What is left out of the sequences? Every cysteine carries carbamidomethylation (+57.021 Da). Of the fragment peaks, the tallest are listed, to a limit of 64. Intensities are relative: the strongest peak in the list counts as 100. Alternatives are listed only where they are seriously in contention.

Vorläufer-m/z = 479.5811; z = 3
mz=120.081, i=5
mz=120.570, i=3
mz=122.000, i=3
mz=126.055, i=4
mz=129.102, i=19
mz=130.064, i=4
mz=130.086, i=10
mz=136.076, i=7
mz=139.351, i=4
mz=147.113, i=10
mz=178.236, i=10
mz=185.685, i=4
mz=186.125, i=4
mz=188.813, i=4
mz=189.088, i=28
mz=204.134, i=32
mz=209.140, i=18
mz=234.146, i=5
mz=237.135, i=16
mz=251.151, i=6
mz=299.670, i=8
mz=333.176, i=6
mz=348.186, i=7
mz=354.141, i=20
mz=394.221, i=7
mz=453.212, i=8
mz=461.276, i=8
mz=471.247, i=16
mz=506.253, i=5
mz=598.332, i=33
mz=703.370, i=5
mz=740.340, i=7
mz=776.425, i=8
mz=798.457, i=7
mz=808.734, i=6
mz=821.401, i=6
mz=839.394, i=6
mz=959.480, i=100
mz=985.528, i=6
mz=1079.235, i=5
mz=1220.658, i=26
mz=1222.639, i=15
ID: SEHVWTVHLNSK [0.99]
Chemical formula: C64H97N19O19 | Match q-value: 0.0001 | Precursor neutral mass: 1435.721 Da
What each peak is: y1 at 147.113; y2 at 234.146; y3 at 348.186; y4 at 461.276; y5 at 598.332; y5++ at 299.670; y7 at 798.457; y10 at 1220.658; b3 at 354.141; b4 at 453.212; b6 at 740.340; y1-H2O at 129.102; y1-NH3 at 130.086; b7-H2O at 821.401; a2 at 189.088

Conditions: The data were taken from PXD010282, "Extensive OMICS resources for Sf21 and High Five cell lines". The study's record names Spodoptera frugiperda and Trichoplusia ni. The sample: strain: High Five; material: cells; extract: tryptic peptides, high pH reversed-phase prefractionated; method: MaxQuant Andromeda peak list, HCD FTMS. Protease used: trypsin. Fragments with a clear isotope pattern were recalculated as singly charged ions.